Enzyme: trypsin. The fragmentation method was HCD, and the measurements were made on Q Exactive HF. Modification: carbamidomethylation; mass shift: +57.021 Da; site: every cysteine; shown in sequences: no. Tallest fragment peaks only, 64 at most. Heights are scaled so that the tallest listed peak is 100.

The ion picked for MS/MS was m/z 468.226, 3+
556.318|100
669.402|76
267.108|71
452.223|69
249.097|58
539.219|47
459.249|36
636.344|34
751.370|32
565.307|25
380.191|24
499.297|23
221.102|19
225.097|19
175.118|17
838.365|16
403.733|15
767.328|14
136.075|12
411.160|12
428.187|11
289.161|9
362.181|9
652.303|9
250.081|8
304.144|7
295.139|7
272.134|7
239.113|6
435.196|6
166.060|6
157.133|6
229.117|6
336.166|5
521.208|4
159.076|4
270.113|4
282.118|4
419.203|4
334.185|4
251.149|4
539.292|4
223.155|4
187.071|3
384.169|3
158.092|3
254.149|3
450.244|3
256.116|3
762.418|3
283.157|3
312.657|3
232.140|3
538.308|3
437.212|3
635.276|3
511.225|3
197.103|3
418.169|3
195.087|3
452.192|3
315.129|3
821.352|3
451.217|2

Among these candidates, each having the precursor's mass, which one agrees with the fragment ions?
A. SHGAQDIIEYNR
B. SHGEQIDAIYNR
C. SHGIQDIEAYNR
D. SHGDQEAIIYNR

Answer B: SHGEQIDAIYNR.

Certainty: near certain
Explained peaks:
ion	m/z
imm(Y)	136.075
y1-NH3	158.092
y1	175.118
a2	197.103
b2	225.097
b5^2+	270.113
y2-NH3	272.134
b3	282.118
y4^2+	283.157
y2	289.161
internal GEQ	315.129
b7^2+	384.169
b4	411.160
y3-NH3	435.196
y3	452.223
a5	511.225
b5-H2O	521.208
b5	539.219
y4	565.307
b6-NH3	635.276
y5	636.344
b6	652.303
y6	751.370
b7	767.328
b8	838.365